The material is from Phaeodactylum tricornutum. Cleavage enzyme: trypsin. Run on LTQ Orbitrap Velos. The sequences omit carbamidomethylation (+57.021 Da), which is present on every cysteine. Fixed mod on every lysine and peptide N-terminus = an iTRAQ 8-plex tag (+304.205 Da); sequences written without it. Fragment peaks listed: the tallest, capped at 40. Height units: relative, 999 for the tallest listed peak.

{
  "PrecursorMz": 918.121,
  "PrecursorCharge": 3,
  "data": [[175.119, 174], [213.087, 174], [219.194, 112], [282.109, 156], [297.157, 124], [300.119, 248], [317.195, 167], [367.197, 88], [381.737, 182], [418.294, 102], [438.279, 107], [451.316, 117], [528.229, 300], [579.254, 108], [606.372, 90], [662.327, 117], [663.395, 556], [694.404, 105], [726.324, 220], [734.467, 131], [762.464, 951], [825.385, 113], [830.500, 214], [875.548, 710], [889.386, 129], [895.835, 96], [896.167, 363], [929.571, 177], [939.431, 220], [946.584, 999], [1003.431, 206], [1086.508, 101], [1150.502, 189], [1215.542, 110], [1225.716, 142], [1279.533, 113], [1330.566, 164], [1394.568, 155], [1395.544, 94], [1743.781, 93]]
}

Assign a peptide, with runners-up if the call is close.
1) STLGVLAPDSLDEFNYFM[+15.9949]DAAR (99%)

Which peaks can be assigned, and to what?
y1: 175.119
int(PD): 213.087
int(PDS-H2O): 282.109
int(PDS): 300.119
y3: 317.195
int(PDSLD): 528.229
y5: 579.254
b3: 606.372
y6-CH4SO: 662.327
b4: 663.395
y6: 726.324
a5: 734.467
b5: 762.464
y7-CH4SO: 825.385
b6: 875.548
y7: 889.386
y8-CH4SO: 939.431
b7: 946.584
y8: 1003.431
y9: 1150.502
y10-CH4SO: 1215.542
y10: 1279.533
y11-CH4SO: 1330.566
y11: 1394.568

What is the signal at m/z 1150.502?
The signal at m/z 1150.502 corresponds to y9, namely the last 9 residues (FNYFMDAAR), charge 1+.

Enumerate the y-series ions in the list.
y1, y3, y5, y6, y7, y8, y9, y10 and y11.

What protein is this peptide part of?
Uncharacterized protein (PTTT1_LOCUS486, A0A8J9WYA1), residues 146 to 167.